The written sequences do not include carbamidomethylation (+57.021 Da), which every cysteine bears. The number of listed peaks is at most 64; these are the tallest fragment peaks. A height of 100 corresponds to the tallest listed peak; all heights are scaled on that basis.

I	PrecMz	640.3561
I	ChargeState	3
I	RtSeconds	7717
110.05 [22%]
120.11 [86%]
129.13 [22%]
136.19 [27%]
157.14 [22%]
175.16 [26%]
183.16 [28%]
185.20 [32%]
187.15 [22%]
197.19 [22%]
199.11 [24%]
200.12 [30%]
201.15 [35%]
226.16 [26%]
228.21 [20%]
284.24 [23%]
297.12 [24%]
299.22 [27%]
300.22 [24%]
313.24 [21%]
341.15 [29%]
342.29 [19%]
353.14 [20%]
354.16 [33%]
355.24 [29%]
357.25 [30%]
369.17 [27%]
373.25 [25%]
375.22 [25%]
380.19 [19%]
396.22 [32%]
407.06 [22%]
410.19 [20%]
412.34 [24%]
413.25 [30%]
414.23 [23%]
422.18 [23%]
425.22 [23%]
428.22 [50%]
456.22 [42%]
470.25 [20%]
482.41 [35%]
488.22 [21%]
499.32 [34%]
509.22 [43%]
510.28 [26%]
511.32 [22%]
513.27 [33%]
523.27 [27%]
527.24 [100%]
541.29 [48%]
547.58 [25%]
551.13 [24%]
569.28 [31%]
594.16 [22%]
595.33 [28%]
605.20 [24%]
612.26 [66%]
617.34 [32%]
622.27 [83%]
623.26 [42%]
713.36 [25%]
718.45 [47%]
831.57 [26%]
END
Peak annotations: 175.16 y1, 375.22 y3, 488.22 y4, 617.34 y5, 718.45 y6, 831.57 y7, 228.21 b2, 341.15 b3, 513.27 b5, 713.36 b7, 157.14 y1-H2O, 470.25 y4-H2O, 425.22 b4-NH3, 200.12 a2, 313.24 a3, 120.11 imm(F)
Interpretation: QVLTAEAVEFLTELVTR
Match confidence: 99%
PTMs: none
Elemental formula: C86H143N21O28
Theoretical neutral mass: 1918.0411 Da
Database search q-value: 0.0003
Measured neutral mass: 1918.046 Da

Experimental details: The biological material was derived from Salmonella phage SPN3US. The study asks whether mass spectrometry can characterise the proteome of the giant Salmonella phage SPN3US during liquid infection of Salmonella Typhimurium. Cultures were infected with phage or mock-infected with buffer and sampled at several time points after infection. Whole-cell proteins were separated by SDS-PAGE and each lane was cut into slices for LC-MS/MS. Sample details: material: cells; medium: M9CA medium with glucose. The proteins were cleaved with trypsin. Acquisition instrument: Orbitrap Fusion Lumos. Fragment m/z values are accurate only to about 0.5.